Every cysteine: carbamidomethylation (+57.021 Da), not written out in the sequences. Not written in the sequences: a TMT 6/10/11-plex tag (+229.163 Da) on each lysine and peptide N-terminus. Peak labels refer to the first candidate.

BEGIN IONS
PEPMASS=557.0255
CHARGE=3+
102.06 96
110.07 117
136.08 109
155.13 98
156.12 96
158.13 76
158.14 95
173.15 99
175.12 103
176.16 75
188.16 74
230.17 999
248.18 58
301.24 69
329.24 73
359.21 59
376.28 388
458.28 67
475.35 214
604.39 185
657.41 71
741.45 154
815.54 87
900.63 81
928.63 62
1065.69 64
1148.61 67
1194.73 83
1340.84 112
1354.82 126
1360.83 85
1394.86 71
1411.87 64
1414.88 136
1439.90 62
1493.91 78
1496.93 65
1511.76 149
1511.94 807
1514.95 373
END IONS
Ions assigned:
102.06: immonium E
110.07: immonium H
230.17: cleaved tag
301.24: a(1)
329.24: b(1)
458.28: b(2)
475.35: y(2)
604.39: y(3)
741.45: y(4)
815.54: b(3)
900.63: a(4)
928.63: b(4)
1065.69: b(5)
1194.73: b(6)
1340.84: y(7)
Matches:
  VEKIHEKV	secure
Modified residues: only the fixed ones; Monoisotopic mass: 1668.0543 Da; Error: +0.2 ppm; Share of listed intensity explained: 41%; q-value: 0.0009; Species: Homo sapiens

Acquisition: The sample was sourced from Homo sapiens. Conditions of this sample: strain: iPSC line with NKX2-1 GFP and SFTPC tdTomato reporters; material: iPSC-derived alveolar epithelial type 2 cells; genotype: doxycycline-inducible KRAS G12D in AAVS1; extract: whole proteome; tmt mix: doxycycline vs vehicle. Enzyme used for proteolysis: trypsin. Acquisition was done on Q Exactive HF-X. Multiply charged fragments may be listed at their singly charged m/z, since the data were charge-deconvoluted.